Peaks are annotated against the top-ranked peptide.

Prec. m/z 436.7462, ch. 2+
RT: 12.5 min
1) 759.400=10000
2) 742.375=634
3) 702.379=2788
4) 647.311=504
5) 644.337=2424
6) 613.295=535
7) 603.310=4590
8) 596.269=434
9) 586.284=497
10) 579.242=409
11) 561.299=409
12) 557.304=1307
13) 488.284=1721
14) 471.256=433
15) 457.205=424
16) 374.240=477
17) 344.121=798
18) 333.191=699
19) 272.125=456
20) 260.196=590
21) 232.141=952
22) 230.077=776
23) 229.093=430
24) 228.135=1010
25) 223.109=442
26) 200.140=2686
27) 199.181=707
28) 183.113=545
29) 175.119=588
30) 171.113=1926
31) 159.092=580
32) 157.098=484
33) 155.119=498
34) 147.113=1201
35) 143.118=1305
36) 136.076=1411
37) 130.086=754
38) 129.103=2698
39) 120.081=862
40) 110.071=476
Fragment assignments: y1-H2O+ at 129.10 | y1-NH3+ at 130.09 | a2+ at 143.12 | y1+ at 147.11 | internal GV at 157.10 | b2+ at 171.11 | internal NL-CO at 200.14 | internal NL at 228.14 | internal NN at 229.09 | internal DN at 230.08 | y2+ at 260.20 | internal GVD at 272.13 | internal DNN at 344.12 | y3+ at 374.24 | internal DNNL at 457.21 | y4-NH3+ at 471.26 | y4+ at 488.28 | y5-NH3+ at 586.28 | b6-NH3+ at 596.27 | y5+ at 603.31 | b6+ at 613.30 | y6+ at 702.38 | y7-NH3+ at 742.38 | y7+ at 759.40
Candidate sequences:
- LGVDNNLK, probability 99%
Modifications: none | Calculated mass: 871.4763 Da | Mass error: +1.7 ppm | Backbone bonds with an ion: 7 of 7 | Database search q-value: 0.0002 | Order not shown by the fragments: none

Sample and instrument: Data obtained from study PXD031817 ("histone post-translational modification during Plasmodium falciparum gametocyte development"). Species sampled: Plasmodium falciparum 3D7. The study characterizes histone post-translational modifications in Plasmodium falciparum gametocytes across development. Histones were extracted from early (day 4, stage II), middle (day 8, stage III-IV) and late (day 12, stage V) gametocytes and analysed by mass spectrometry. Conditions of this sample: strain: 3D7; material: gametocytes; extract: acid-extracted histones, in-gel digest. Enzyme used for proteolysis: trypsin. Instrument used: Q Exactive Plus.